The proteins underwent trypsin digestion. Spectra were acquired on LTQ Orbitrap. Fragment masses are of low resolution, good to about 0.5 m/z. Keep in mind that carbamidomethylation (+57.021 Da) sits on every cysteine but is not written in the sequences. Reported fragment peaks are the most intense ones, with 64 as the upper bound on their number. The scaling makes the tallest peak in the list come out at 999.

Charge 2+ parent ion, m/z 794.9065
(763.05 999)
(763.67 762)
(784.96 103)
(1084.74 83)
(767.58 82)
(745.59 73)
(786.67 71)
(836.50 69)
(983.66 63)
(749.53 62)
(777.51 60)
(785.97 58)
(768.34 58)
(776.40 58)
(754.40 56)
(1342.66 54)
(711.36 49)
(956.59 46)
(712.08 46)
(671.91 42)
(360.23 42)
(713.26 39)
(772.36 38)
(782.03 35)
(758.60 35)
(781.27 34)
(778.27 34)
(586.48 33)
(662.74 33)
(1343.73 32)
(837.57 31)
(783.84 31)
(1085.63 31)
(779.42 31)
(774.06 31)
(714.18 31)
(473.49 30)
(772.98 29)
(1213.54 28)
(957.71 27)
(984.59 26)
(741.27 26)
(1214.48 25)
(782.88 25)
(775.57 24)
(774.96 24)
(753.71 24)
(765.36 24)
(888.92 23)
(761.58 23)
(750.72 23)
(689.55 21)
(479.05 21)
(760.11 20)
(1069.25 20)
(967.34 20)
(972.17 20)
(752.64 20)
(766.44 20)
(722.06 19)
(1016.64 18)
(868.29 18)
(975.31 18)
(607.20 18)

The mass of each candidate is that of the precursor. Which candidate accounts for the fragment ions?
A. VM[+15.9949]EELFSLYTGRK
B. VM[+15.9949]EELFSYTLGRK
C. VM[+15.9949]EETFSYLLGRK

C, namely VM[+15.9949]EETFSYLLGRK. Matching b and y ions: 9 for A, 10 for B and 14 for C.

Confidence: secure
Fragment assignments: [(1084.74, "y9+"), (836.50, "y7+"), (983.66, "y8+"), (749.53, "y6+"), (1342.66, "y11+"), (360.23, "y3+"), (586.48, "y5+"), (1343.73, "y11+ isotope"), (837.57, "y7+ isotope"), (1085.63, "y9+ isotope"), (473.49, "y4+"), (1213.54, "y10+"), (984.59, "y8+ isotope"), (1214.48, "y10+ isotope"), (750.72, "y6+ isotope")]